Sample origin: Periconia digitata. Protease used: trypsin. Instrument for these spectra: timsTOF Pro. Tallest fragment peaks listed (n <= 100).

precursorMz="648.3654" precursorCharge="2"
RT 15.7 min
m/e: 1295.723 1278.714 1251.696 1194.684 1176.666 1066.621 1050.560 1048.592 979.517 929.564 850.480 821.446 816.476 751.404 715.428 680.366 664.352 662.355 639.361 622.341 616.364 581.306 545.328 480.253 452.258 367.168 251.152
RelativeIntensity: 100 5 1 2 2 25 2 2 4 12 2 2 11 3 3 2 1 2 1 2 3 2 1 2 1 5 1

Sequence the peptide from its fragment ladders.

The neutral mass of the precursor (m/z 648.3654, 2+) is 1294.716 Da.

The y series is read from the C-terminus and starts from water plus a proton (19.018):
y? 545.328: +526.310 = a gap, left open
y? 616.364: +71.036 = A
y? 715.428: +99.064 = V
y? 816.476: +101.048 = T
y? 929.564: +113.088 = L/I
y? 1066.621: +137.057 = H
y? 1194.684: +128.063 = Q
The last y ion falls 101.04 short of MH+, which corresponds to T

Reading from the N-terminal end, the b series starts at a proton (1.007):
b? 367.168: +366.161 = a gap, left open
b? 480.253: +113.085 = L/I
b? 581.306: +101.053 = T
b? 680.366: +99.060 = V
b? 751.404: +71.038 = A
b? 850.480: +99.076 = V
b? 979.517: +129.037 = E
b? 1050.560: +71.043 = A
Gap from the last b ion to MH+ - H2O: 227.15 = maybe A + R, or K + V; order not shown

That gives TQHLTVAVEA<gap 227.15>; these steps do not settle the rest. Any L could be I.

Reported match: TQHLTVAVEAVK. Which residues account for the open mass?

227.15 Da is VK, whose residues add up to 227.163.
Its calculated mass is 1294.725 Da, and the precursor gives 1294.716.

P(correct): 99%
Assignments:
367.17  b3
452.26  a4
480.25  b4
545.33  y5
581.31  b5
616.36  y6
639.36  parent-18(2+)
662.36  b6-18
680.37  b6
715.43  y7
751.40  b7
816.48  y8
850.48  b8
929.56  y9
979.52  b9
1050.56  b10
1066.62  y10
1176.67  y11-18
1194.68  y11
1295.72  parent